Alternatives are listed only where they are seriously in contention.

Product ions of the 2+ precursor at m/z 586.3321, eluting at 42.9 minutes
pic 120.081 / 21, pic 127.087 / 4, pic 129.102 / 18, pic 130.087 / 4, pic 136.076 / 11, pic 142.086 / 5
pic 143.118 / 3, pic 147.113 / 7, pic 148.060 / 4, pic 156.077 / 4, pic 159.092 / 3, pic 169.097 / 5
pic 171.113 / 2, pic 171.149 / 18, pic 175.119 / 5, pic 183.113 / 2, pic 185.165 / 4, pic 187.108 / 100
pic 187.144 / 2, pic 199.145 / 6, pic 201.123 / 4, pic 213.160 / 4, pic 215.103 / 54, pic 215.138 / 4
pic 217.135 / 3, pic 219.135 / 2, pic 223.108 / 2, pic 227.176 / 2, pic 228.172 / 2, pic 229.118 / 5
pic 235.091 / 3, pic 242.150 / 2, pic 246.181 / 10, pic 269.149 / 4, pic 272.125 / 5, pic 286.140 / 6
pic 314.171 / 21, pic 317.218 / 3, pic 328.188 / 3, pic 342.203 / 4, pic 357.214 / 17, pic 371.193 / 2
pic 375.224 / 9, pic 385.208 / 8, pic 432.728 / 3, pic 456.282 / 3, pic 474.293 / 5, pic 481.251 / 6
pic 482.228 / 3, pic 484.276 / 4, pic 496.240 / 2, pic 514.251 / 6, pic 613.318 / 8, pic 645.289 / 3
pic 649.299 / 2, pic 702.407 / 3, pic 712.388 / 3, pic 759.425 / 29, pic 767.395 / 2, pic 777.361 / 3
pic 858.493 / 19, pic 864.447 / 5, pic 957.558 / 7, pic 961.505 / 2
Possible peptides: {"DVVVGDLVEVK": "99%"}
Calculated monoisotopic mass: 1170.6496 Da
Share of listed intensity explained: 72%
Cleavages seen: 8 of 10
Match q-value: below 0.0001
Observed mass: 1170.650 Da
Order not fixed by the main ion series: D1-V2, D6-L7
Fragment assignments: 129.102 [y1-H2O], 130.087 [y1-NH3], 147.113 [y1], 171.149 [VV-CO internal], 185.165 [LV-CO internal], 187.108 [a2], 199.145 [VV internal], 201.123 [DL-CO internal], 213.160 [LV internal], 215.103 [b2], 228.172 [y2-H2O], 229.118 [DL internal], 246.181 [y2], 272.125 [VGD internal], 286.140 [GDL internal], 314.171 [b3], 328.188 [DLV internal], 342.203 [LVE internal], 357.214 [y3-H2O], 371.193 [VVGD internal], 375.224 [y3], 385.208 [VGDL internal], 456.282 [y4-H2O], 474.293 [y4], 702.407 [y6], 759.425 [y7], 858.493 [y8], 957.558 [y9]

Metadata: Sampled organism(s): Mus musculus. Kidney mitochondrial membranes (20 µg) digested with trypsin in 0.5% deoxycholate for 48 h; deoxycholate removed by ethyl acetate extraction; nano C18 reverse-phase LC, 84 min gradient; Q Exactive Plus, HCD top-10 DDA, label-free. Recorded for this sample: material: kidney mitochondrial membranes; genotype: Ndufs4 knockout (-/-); health: Leigh syndrome model; time: age 4-5 weeks. Digestion protease: trypsin. Which fragmentation method? HCD.